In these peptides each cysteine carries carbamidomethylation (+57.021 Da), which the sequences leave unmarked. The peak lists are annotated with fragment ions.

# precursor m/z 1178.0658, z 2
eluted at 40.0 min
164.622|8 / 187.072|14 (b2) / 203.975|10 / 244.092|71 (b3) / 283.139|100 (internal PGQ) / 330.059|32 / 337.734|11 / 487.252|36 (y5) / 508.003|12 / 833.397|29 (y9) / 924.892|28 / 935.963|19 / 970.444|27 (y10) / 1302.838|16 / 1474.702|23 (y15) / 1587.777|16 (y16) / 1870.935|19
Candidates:
1. DAGIEPGQIGYVNAHGTSTPAGDK, 90%
Chemical formula: C100H155N29O37 | Error: +1.3 ppm | Intensity explained: 67% | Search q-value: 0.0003 | Neutral mass: 2354.117 Da | Residues the ladder does not order: D1-A2, I4-Q8, G10-A14, G16-T19, P20-K24

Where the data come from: Digested with trypsin.